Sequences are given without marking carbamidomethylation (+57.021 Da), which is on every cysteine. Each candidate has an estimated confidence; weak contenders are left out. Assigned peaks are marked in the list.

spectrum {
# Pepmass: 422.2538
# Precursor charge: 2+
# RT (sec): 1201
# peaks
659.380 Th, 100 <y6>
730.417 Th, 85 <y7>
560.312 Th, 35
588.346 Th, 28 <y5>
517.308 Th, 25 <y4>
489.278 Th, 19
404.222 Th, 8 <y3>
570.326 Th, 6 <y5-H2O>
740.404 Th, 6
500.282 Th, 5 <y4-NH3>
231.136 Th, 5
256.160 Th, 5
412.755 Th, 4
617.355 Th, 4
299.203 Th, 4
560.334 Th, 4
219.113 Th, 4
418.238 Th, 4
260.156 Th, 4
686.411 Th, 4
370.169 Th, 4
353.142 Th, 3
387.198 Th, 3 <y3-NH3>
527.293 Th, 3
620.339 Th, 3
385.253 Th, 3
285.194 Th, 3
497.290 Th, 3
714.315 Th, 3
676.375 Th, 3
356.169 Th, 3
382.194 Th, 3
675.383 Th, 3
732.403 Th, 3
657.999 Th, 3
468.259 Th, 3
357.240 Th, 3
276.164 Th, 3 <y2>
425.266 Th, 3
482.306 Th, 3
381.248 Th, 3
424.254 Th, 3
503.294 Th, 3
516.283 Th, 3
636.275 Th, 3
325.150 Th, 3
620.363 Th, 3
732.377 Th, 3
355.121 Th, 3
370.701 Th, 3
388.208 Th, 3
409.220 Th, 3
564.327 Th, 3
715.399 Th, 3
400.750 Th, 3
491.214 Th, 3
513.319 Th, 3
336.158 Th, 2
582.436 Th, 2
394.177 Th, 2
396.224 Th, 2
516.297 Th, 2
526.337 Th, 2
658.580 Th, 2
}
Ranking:
#1 IAAALQTR 99%
Chemical formula: C36H66N12O11
Calculated monoisotopic mass: 842.4974 Da
Error: -5.2 ppm
Species: Caulobacter vibrioides
Observed mass: 842.493 Da
Peptide ends: one end was not made by the enzyme

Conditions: Taxonomy: Caulobacter vibrioides NA1000. Experimental condition: strain: NA1000; medium: PYE. Proteolysis was carried out with trypsin. For these measurements the instrument was timsTOF Pro.